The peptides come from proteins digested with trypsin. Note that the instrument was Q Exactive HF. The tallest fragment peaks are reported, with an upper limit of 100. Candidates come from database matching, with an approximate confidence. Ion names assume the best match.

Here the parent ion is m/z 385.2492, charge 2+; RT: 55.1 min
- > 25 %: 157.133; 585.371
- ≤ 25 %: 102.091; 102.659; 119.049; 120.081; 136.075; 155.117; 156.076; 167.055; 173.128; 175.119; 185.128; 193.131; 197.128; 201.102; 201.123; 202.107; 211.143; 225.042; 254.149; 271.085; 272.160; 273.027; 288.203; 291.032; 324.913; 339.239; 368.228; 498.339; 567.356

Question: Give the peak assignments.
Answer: 175.119 y1 +R; 288.203 y2 +L; 498.339 y4 +IP; 585.371 y5 +S; 185.128 b2 +AL; 272.160 b3 +S; 368.228 y3-NH3; 567.356 y5-H2O; 254.149 b3-H2O; 157.133 a2; 173.128 int(LS-CO); 201.123 int(LS); 211.143 int(IP)

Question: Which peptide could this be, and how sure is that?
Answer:
* ALSIPLR 95%